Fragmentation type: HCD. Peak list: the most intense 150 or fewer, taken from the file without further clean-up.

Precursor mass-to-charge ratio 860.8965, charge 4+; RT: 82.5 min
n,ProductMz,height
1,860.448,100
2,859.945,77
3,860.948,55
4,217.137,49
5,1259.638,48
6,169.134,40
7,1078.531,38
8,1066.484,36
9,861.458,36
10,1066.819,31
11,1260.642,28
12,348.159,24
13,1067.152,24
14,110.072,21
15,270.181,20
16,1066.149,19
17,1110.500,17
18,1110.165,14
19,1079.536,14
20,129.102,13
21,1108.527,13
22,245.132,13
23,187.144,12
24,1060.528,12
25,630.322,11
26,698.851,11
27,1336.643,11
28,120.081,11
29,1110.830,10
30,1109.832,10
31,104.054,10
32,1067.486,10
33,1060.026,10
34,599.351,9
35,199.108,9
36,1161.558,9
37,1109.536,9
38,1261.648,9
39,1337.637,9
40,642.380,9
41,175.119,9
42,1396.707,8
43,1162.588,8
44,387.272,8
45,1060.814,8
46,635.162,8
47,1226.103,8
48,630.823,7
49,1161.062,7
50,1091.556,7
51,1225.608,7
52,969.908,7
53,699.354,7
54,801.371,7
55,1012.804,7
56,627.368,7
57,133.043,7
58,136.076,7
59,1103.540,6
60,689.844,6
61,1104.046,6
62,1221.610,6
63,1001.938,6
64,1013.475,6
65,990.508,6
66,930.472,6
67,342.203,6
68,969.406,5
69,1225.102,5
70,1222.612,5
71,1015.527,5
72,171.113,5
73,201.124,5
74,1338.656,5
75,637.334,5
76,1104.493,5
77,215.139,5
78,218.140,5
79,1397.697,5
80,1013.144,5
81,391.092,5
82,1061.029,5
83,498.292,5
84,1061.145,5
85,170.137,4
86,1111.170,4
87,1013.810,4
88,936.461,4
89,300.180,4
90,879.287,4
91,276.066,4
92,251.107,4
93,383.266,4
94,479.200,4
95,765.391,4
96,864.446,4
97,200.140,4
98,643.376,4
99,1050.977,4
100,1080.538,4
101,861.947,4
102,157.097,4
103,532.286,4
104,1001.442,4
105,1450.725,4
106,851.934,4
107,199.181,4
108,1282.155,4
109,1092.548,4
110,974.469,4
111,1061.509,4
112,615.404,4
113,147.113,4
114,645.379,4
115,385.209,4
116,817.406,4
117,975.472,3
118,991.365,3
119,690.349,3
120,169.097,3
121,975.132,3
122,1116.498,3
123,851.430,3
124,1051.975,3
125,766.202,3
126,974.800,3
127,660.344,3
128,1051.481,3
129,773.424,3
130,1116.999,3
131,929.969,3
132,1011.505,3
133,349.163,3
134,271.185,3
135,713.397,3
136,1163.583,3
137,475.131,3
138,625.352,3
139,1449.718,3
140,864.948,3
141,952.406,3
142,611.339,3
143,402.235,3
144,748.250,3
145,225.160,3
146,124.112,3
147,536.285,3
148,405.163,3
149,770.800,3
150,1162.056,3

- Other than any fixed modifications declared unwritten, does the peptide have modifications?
  Affirmative: carbamidomethylation on C3.

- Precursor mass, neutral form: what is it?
  (m/z − 1.00728) × 4 = 3439.557 Da.

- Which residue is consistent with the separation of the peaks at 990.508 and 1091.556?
  Between the peaks lies a gap of 101.048, matching threonine (T), for which the residue mass is 101.048.

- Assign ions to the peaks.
  175.119 y(1) +R, 387.272 y(3) +LV, 599.351 y(5) +PD, 300.180 y(5)²⁺, 713.397 y(6) +N, 990.508 y(9) +GGY, 1091.556 y(10) +T, 1162.588 y(11) +A, 1259.638 y(12) +P, 630.322 y(12)²⁺, 1396.707 y(13) +H, 698.851 y(13)²⁺, 864.446 y(16)²⁺ +AFI, 929.969 y(17)²⁺ +M, 1011.505 y(18)²⁺ +Y, 1060.026 y(19)²⁺ +P, 1103.540 y(20)²⁺ +S, 1161.062 y(21)²⁺ +D, 1225.102 y(22)²⁺ +K, 974.469 y(26)³⁺, 1012.804 y(27)³⁺ +D, 1066.149 y(28)³⁺ +C[Carbamidomethyl], 1109.832 y(29)³⁺ +M, 245.132 b(2) +IM, 405.163 b(3) +C[Carbamidomethyl], 879.287 b(7), 689.844 y(13)-H2O²⁺, 217.137 a(2), 169.097 int(PA), 276.066 int(C[Carbamidomethyl]D), 348.159 int(SPY), 391.092 int(C[Carbamidomethyl]DD), 475.131 int(DDED), 479.200 int(SPYM), 104.054 M immonium, 110.072 H immonium, 120.081 F immonium, 133.043 C(cam) immonium, 136.076 Y immonium, 218.140 a(2) iso1, 349.163 int(SPY) iso1, 630.823 y(12)²⁺ iso1, 690.349 y(13)-H2O²⁺ iso1, 699.354 y(13)²⁺ iso1, 864.948 y(16)²⁺ iso1, 930.472 y(17)²⁺ iso1, 974.800 y(26)³⁺ iso1, 975.132 y(26)³⁺ iso2, 975.472 y(26)³⁺ iso3, 1013.144 y(27)³⁺ iso1, 1013.475 y(27)³⁺ iso2, 1013.810 y(27)³⁺ iso3, 1060.528 y(19)²⁺ iso1, 1061.029 y(19)²⁺ iso2, 1066.484 y(28)³⁺ iso1, 1066.819 y(28)³⁺ iso2, 1067.152 y(28)³⁺ iso3, 1104.046 y(20)²⁺ iso1, 1110.165 y(29)³⁺ iso1, 1110.500 y(29)³⁺ iso2, 1110.830 y(29)³⁺ iso3, 1161.558 y(21)²⁺ iso1, 1162.056 y(21)²⁺ iso2, 1163.583 y(11) iso1, 1225.608 y(22)²⁺ iso1, 1226.103 y(22)²⁺ iso2, 1260.642 y(12) iso1, 1261.648 y(12) iso2

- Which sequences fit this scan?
  IMC[Carbamidomethyl]DDEDIKDSPYMAFIHPATGGYNPDLVR (confidence 99%)

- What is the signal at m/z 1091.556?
  The signal at m/z 1091.556 is annotated y(10): the last 10 residues (TGGYNPDLVR), charge 1+.

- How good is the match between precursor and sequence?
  +1.3 ppm, based on a calculated m/z of 860.8954.